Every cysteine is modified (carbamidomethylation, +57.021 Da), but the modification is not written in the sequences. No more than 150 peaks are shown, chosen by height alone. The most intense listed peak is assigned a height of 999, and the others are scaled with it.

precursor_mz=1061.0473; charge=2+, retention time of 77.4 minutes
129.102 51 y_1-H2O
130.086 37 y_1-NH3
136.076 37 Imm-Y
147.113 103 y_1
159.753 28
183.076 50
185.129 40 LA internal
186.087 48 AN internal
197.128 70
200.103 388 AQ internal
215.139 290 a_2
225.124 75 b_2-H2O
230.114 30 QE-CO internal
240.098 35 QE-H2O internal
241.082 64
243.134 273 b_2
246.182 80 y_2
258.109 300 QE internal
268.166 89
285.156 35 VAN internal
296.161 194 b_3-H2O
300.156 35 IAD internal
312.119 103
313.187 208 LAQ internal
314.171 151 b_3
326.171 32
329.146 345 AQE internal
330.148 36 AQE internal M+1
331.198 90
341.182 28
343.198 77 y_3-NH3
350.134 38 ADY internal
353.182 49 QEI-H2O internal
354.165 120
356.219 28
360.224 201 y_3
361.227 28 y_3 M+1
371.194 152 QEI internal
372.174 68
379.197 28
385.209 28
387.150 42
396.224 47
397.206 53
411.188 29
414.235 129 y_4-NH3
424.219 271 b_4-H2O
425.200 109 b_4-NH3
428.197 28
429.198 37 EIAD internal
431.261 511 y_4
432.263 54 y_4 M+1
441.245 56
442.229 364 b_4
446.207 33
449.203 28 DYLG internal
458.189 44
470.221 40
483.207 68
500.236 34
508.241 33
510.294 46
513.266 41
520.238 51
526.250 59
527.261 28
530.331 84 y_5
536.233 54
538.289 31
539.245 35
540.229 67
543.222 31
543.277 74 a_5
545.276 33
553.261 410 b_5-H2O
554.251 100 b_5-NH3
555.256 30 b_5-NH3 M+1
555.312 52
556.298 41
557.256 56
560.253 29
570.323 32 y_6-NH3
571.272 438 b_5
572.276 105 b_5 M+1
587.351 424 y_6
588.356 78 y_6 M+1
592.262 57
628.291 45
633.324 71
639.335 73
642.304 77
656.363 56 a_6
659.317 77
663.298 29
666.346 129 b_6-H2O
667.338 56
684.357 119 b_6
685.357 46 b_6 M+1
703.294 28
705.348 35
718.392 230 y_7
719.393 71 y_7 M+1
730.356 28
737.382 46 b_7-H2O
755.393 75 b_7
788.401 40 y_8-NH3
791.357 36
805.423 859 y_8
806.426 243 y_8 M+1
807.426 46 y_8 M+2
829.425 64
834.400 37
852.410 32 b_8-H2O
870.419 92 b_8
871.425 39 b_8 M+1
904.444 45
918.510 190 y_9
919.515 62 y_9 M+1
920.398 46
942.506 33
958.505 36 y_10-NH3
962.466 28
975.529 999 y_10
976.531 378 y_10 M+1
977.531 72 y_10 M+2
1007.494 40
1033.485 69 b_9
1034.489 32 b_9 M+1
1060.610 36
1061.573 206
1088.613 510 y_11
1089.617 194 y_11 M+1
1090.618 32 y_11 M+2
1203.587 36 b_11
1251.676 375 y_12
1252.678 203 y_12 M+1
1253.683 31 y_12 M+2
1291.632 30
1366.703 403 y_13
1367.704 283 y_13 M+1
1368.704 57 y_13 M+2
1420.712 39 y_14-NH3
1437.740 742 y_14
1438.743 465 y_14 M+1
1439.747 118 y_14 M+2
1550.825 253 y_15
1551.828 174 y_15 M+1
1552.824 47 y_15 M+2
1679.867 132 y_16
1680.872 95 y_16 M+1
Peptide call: ELAQEIADYLGISMGVANVK, 99%
Modified residues: none; Calculated mass: 2120.0824 Da; Precursor mass error: -1.1 ppm; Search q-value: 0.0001; Protein: Ribose-phosphate pyrophosphokinase (prs, A0A857DGK9); Stretches of unproven order: E1-L2

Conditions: Taxonomy: Dehalobacter restrictus. Cell-free extracts and soluble and membrane fractions from cultures grown on H2 with tetrachloroethene were analysed by discovery shotgun proteomics. These runs guided peptide selection for a targeted, heavy-peptide quantification. Enzyme: trypsin. Measured on Orbitrap Exploris 480 (HCD).